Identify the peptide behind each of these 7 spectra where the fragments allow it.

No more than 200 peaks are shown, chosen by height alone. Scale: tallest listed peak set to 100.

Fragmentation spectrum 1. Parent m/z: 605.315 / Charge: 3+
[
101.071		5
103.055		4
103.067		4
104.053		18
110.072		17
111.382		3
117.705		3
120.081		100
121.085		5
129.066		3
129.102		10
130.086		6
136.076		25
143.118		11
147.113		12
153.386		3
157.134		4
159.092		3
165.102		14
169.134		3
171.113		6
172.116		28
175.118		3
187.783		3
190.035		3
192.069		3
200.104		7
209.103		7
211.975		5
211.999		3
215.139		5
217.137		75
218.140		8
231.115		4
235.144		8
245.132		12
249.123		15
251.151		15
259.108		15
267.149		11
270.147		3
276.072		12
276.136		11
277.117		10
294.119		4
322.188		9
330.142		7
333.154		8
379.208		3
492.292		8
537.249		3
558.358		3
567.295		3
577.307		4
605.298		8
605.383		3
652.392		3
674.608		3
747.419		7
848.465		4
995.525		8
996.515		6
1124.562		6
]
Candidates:
1) MIFQGIEFTGE(me)RPFK (less likely)
2) MIFQGIEFTGER(me)PFK (less likely)
Explained peaks (top candidate):
| m/z | ion |
|---|---|
| 147.113 | y1+ |
| 747.419 | y6+ |
| 848.465 | y7+ |
| 995.525 | y8+ |
| 245.132 | b2+ |
| 1124.562 | b10+ |
| 129.102 | y1-H2O+ |
| 130.086 | y1-NH3+ |
| 217.137 | a2+ |
| 143.118 | int GI-CO |
| 171.113 | int GI |
| 231.115 | int FT-H2O |
| 249.123 | int FT |
| 259.108 | int EF-H2O |
| 276.136 | int FQ |
| 277.117 | int EF |
| 333.154 | int FQG |
| 101.071 | Q immonium |
| 104.053 | M immonium |
| 120.081 | F immonium |
| 121.085 | F immonium M+1 |
| 218.140 | a2+ M+1 |

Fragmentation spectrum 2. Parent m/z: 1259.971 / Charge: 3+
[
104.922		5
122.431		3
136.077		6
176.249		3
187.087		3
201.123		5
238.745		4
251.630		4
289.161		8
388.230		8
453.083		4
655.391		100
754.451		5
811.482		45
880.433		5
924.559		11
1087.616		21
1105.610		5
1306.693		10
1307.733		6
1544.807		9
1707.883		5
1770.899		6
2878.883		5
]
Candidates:
1) AILHNEN(deam)SILTVSTYLDGQYGADDVYIGVPAVVNR (less likely)
2) AILHN(deam)ENSILTVSTYLDGQYGADDVYIGVPAVVNR (less likely)
Explained peaks (top candidate):
| m/z | ion |
|---|---|
| 289.161 | y2+ |
| 388.230 | y3+ |
| 655.391 | y6+ |
| 754.451 | y7+ |
| 811.482 | y8+ |
| 924.559 | y9+ |
| 1087.616 | y10+ |
| 1544.807 | y15+ |
| 1707.883 | y16+ |
| 880.433 | b8+ |
| 1306.693 | b12+ |
| 1770.899 | b16+ |
| 201.123 | int SI |
| 136.077 | Y immonium |

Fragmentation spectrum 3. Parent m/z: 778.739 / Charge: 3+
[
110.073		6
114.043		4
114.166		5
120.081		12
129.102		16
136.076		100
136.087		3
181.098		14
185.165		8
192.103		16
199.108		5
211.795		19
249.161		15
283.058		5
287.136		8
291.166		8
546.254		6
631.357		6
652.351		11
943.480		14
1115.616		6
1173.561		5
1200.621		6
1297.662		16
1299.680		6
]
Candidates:
1) LYTANIPTYPSGLW(kyn)TFTIGSK (less likely)
Explained peaks:
| m/z | ion |
|---|---|
| 291.166 | y3+ |
| 943.480 | y8+ |
| 1200.621 | y11+ |
| 1297.662 | y12+ |
| 129.102 | y1-H2O+ |
| 546.254 | b5-NH3+ |
| 249.161 | a2+ |
| 181.098 | int PT-H2O |
| 199.108 | int PT |
| 287.136 | int TAN |
| 120.081 | F immonium |
| 136.076 | Y immonium |

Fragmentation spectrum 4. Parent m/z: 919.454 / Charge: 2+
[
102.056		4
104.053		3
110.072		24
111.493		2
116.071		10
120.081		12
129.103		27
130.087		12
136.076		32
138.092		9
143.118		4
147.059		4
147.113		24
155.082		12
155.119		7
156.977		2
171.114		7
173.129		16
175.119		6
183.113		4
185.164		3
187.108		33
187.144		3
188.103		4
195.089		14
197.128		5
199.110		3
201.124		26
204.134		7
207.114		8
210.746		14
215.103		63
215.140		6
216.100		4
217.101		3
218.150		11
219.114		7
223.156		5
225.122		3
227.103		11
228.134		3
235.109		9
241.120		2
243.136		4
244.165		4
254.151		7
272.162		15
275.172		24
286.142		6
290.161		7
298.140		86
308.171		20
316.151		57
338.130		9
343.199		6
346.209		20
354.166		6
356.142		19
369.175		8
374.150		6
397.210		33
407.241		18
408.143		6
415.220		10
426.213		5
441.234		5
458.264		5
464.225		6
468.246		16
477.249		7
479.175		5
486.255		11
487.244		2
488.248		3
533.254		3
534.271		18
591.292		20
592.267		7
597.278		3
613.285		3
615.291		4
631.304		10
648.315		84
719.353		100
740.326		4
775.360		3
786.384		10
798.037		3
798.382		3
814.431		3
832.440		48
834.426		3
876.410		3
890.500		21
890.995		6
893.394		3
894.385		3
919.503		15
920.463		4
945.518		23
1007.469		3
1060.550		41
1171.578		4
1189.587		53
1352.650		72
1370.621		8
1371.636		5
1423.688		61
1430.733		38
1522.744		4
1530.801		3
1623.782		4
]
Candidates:
1) AE(me)TVAYEDLLAGGGMAGAK (highly likely)
Explained peaks:
| m/z | ion |
|---|---|
| 147.113 | y1+ |
| 218.150 | y2+ |
| 275.172 | y3+ |
| 346.209 | y4+ |
| 477.249 | y5+ |
| 534.271 | y6+ |
| 591.292 | y7+ |
| 648.315 | y8+ |
| 719.353 | y9+ |
| 832.440 | y10+ |
| 945.518 | y11+ |
| 1060.550 | y12+ |
| 1189.587 | y13+ |
| 1352.650 | y14+ |
| 1423.688 | y15+ |
| 1522.744 | y16+ |
| 215.103 | b2+ |
| 316.151 | b3+ |
| 415.220 | b4+ |
| 486.255 | b5+ |
| 893.394 | b8+ |
| 129.103 | y1-H2O+ |
| 130.087 | y1-NH3+ |
| 201.124 | y2-NH3+ |
| 1171.578 | y13-H2O+ |
| 298.140 | b3-H2O+ |
| 397.210 | b4-H2O+ |
| 468.246 | b5-H2O+ |
| 631.304 | b6-H2O+ |
| 187.108 | a2+ |
| 458.264 | a5+ |
| 143.118 | int VA-CO |
| 171.114 | int VA |
| 207.114 | int AY-CO |
| 235.109 | int AY |
| 254.151 | int TVA-H2O |
| 272.162 | int TVA |
| 408.143 | int YED |
| 479.175 | int AYED |
| 102.056 | E immonium |
| 104.053 | M immonium |
| 136.076 | Y immonium |

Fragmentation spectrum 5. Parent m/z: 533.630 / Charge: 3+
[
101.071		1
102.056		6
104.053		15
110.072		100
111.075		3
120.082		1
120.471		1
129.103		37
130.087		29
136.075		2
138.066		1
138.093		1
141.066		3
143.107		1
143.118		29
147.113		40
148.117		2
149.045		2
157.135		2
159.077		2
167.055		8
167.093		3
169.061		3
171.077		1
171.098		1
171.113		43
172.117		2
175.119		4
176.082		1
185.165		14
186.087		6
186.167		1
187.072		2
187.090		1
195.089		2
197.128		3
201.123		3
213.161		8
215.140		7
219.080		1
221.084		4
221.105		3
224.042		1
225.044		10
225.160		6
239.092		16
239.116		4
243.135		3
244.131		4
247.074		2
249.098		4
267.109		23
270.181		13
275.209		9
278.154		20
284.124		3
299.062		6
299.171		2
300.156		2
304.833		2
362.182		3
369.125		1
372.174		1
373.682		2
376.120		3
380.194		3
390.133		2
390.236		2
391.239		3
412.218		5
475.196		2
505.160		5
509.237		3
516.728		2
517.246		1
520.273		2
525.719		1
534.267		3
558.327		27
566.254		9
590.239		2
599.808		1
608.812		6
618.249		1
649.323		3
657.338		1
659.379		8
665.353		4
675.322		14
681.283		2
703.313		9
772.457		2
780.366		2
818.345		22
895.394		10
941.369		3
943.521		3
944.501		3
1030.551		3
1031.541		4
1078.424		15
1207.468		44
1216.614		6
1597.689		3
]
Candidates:
1) VAVIGQ(deam)SGNLTPADKK (about even)
2) VAVIGQSGN(deam)LTPADKK (about even)
Explained peaks (top candidate):
| m/z | ion |
|---|---|
| 147.113 | y1+ |
| 275.209 | y2+ |
| 390.236 | y3+ |
| 558.327 | y5+ |
| 659.379 | y6+ |
| 772.457 | y7+ |
| 943.521 | y9+ |
| 1030.551 | y10+ |
| 1216.614 | y12+ |
| 608.812 | y12++ |
| 665.353 | y13++ |
| 171.113 | b2+ |
| 270.181 | b3+ |
| 129.103 | y1-H2O+ |
| 130.087 | y1-NH3+ |
| 599.808 | y12-H2O++ |
| 143.118 | a2+ |
| 284.124 | int PAD |
| 300.156 | int IGQ(deam) |
| 412.218 | int PADK |
| 148.117 | y1+ M+1 |
| 172.117 | b2+ M+1 |

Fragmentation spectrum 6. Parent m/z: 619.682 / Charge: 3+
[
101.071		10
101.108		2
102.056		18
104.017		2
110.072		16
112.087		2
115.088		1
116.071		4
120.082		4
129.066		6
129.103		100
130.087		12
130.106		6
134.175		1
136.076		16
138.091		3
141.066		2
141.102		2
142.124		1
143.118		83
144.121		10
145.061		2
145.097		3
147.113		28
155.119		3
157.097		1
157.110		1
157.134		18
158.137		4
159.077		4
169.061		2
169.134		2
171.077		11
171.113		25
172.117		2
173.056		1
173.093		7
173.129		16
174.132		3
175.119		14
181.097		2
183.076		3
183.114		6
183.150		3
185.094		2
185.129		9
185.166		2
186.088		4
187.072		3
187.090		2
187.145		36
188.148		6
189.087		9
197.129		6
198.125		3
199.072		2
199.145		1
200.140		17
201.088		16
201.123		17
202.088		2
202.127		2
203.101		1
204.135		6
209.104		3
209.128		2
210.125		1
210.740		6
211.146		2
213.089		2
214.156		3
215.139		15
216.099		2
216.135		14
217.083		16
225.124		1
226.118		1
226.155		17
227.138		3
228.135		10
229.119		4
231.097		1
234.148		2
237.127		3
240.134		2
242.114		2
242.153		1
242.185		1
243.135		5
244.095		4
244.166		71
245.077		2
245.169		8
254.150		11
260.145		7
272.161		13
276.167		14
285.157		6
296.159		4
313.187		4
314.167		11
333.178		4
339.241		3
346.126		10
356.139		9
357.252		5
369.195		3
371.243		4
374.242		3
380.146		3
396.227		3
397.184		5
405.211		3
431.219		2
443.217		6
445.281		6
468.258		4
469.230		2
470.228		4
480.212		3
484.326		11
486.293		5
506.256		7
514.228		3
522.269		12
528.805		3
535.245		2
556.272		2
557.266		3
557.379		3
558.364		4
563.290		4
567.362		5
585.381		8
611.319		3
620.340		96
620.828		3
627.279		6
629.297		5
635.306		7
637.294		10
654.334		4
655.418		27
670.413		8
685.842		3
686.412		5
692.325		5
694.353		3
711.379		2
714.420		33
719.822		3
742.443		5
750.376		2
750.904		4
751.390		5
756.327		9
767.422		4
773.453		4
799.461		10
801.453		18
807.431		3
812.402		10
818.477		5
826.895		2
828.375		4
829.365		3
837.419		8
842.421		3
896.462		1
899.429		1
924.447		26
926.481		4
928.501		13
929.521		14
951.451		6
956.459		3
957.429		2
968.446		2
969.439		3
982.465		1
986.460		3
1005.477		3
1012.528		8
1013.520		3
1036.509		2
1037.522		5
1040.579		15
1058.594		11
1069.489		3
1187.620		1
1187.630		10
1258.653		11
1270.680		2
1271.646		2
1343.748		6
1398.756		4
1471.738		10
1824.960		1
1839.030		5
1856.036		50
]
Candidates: no confident match

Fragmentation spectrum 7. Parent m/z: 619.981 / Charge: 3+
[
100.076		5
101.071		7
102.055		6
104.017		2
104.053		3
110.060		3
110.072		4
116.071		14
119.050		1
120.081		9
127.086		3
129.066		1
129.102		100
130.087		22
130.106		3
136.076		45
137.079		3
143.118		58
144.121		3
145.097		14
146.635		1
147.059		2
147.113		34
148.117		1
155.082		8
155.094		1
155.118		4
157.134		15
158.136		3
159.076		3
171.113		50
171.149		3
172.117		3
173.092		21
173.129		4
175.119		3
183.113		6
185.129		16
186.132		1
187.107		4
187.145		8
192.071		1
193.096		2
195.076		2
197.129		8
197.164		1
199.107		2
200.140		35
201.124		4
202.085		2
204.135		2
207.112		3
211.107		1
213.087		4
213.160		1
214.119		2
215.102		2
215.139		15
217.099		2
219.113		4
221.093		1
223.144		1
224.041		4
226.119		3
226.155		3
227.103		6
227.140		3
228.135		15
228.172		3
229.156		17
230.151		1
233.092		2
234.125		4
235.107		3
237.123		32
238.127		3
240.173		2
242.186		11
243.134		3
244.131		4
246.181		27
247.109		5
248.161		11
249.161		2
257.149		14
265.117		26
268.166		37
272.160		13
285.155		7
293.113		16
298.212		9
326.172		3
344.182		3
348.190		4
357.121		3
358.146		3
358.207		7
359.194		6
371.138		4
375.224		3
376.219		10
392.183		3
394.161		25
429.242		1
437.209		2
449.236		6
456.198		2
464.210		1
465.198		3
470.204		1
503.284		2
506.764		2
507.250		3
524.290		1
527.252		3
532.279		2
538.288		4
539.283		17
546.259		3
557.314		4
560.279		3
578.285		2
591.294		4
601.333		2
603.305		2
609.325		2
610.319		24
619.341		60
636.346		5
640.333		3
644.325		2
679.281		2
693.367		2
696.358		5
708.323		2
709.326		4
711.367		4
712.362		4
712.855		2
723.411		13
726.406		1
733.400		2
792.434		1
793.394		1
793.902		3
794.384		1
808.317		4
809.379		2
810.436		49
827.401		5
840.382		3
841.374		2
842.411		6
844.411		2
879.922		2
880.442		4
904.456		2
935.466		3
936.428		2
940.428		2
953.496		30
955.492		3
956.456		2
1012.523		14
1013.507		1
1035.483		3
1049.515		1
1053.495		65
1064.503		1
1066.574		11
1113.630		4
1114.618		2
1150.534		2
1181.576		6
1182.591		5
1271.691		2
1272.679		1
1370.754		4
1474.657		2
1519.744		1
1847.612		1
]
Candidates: not identified

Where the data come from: Sample organism: Bacillus subtilis subsp. subtilis str. 168. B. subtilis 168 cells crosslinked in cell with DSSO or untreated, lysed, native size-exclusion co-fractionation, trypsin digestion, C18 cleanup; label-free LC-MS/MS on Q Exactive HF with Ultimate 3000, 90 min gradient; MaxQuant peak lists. enzyme=trypsin.